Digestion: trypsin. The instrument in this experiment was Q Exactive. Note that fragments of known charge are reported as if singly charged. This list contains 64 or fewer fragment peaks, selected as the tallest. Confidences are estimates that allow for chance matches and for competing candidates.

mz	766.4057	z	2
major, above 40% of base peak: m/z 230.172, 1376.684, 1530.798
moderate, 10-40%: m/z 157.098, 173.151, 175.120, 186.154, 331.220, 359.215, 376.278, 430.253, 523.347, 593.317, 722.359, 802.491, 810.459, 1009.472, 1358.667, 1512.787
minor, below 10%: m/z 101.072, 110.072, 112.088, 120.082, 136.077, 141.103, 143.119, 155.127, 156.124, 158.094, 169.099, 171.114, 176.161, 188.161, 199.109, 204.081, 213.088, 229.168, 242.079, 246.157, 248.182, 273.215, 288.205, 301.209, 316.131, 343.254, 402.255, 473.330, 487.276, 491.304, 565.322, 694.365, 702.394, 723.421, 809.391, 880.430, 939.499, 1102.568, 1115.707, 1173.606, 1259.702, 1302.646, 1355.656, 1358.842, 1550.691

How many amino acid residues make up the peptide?
It contains 9 residues.

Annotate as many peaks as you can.
- F immonium, 120.082
- Y immonium, 136.077
- intact tag, 230.172
- a1, 331.220
- b1, 359.215
- y1, 376.278
- a2, 402.255
- b2, 430.253
- y2, 523.347
- a3, 565.322
- b3, 593.317
- a4, 694.365
- b4, 722.359
- y4, 723.421
- b5, 809.391
- y5, 810.459
- b6, 880.430
- y6, 939.499
- b7, 1009.472
- y7, 1102.568
- y8, 1173.606

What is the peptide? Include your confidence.
(+229.16)-EAYESAEFK(+229.16)
Chance of being right: 99%

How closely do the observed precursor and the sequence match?
The error is -0.2 ppm relative to the theoretical m/z of 766.4059.

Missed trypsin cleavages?
There are none.

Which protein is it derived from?
Lipoprotein (H16_B2232, Q0JZ10), residues 248 to 256.